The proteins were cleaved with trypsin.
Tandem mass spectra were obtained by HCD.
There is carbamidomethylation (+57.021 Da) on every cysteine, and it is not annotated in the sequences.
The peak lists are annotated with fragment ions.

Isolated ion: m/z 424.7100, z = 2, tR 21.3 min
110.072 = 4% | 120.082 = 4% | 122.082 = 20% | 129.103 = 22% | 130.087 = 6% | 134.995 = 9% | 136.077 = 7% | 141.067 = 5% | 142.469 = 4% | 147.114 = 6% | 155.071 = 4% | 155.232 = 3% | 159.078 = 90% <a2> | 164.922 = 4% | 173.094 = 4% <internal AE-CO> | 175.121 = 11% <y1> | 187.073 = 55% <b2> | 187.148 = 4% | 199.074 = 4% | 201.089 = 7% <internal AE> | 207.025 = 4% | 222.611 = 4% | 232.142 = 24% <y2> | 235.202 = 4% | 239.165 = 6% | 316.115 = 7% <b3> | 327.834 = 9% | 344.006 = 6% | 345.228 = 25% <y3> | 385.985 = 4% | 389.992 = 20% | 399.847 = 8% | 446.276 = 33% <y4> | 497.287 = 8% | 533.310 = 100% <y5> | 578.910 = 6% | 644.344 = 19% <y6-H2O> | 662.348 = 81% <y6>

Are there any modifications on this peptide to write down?
None.

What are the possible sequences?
{"DAESTLGR": "99%"}

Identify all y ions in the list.
y1, y2, y3, y4, y5 and y6.